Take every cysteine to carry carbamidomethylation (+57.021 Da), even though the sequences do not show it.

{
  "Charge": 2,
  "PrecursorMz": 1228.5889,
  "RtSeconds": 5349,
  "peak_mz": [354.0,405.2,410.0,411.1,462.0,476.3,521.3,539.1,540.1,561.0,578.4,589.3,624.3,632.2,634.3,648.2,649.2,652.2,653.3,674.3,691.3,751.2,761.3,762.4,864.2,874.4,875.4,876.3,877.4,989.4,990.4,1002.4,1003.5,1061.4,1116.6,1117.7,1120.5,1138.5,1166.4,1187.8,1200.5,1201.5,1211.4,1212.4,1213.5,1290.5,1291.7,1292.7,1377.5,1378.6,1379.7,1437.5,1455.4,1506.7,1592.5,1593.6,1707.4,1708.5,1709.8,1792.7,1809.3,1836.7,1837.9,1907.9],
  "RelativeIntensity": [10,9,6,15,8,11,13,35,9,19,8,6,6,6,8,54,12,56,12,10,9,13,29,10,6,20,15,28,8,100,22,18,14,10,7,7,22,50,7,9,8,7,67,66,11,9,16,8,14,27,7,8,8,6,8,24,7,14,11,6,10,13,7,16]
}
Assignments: y6 = 648.2, y7 = 761.3, y8 = 874.4, y10 = 1002.4, y14 = 1377.5, y10 iso1 = 1003.5, y6 iso1 = 649.2, y4 = 476.3, y7 iso1 = 762.4, b11-H2O = 1061.4, y13 = 1290.5, b15-NH3 = 1437.5, b12 = 1166.4, y11 = 1116.6, b9 = 864.2
Peptide call: YTAVDAGADSQSSSNGALLGDSTLR - 90%
Chemical formula: C100H162N30O42
Precursor error: +6.9 ppm
Intensity explained: 21%
Bond coverage: 9 of 24
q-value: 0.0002
Protein match: Flagellar hook-associated protein 2 (fliD, P58297)
Organism: Escherichia coli
Order not shown by the fragments: Y1-D9, S10-Q11, G16-A17, G20-D21, S22-R25

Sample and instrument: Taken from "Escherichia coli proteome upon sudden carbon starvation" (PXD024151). In terms of species, the sample is from Escherichia coli. Experimental condition: material: cells. The sample was digested using trypsin. Tandem mass spectra were obtained on LTQ Orbitrap Elite by means of CID fragmentation. Fragment tolerance: 0.5 m/z.